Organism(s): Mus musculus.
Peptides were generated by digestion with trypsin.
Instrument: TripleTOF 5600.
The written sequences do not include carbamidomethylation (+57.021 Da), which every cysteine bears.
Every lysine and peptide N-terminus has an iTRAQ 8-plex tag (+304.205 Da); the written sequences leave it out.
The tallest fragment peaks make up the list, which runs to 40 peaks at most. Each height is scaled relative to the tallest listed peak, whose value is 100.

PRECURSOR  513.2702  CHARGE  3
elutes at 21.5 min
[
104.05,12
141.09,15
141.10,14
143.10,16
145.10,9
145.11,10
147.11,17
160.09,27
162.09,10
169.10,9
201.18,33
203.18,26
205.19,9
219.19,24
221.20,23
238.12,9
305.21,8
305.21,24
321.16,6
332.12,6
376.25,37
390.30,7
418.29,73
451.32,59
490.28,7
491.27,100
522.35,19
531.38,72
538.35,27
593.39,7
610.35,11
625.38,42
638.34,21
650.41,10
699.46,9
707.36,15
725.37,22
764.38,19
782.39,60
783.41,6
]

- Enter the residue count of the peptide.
  A total of 9 residues.

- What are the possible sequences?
  ADFSGMSSK
Assignment confidence: 99%

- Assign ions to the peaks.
  104.05 [immonium M]; 305.21 [cleaved tag]; 376.25 [b1]; 451.32 [y1]; 491.27 [b2]; 538.35 [y2]; 610.35 [a3]; 625.38 [y3]; 638.34 [b3]; 707.36 [b4-H2O]; 725.37 [b4]; 764.38 [b5-H2O]; 782.39 [b5]